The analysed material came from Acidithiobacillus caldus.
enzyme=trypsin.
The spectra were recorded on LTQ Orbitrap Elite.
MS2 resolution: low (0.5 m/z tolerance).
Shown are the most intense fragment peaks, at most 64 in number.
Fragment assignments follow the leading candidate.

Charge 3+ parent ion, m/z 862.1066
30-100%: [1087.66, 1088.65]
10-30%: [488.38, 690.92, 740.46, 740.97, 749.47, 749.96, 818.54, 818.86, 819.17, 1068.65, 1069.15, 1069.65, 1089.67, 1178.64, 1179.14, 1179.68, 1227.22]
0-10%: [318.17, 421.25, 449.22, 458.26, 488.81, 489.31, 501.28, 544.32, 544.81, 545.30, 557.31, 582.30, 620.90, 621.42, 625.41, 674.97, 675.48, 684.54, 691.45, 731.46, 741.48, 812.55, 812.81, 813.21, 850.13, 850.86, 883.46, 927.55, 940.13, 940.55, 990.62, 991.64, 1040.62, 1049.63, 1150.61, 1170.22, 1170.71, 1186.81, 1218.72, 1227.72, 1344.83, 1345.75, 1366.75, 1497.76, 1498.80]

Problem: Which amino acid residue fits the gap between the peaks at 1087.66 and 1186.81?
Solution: The distance between the peaks is 99.15, which fits the residue mass of valine (V), 99.07.

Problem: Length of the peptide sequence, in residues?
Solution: 25 amino acid residues.

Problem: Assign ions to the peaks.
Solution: y4 488.38, y7 +GSV 731.46, y10 +PMQ 1087.66, y10++ 544.32, y11 +V 1186.81, y13 +GT 1344.83, y18++ 940.13, y21++ +GTV 1068.65, y23++ +GY 1178.64, y24++ +P 1227.22, y24+++ 818.86, b4 449.22, b12++ 620.90, b15 +GTV 1497.76, b15++ 749.47, b18++ +PMQ 927.55, y10-H2O 1069.65, b14-H2O++ 690.92, b15-H2O++ 740.46, y10 M+1 1088.65, y13 M+1 1345.75, b15 M+1 1498.80

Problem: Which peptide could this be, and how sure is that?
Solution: MPGYGTVNLGLHGTVPMQGSVPMLK
P(correct): 99%
Runners-up: nothing close

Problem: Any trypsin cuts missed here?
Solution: Count: 0.

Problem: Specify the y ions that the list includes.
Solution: y4, y7, y10, y11, y13, y18, y21, y23 and y24.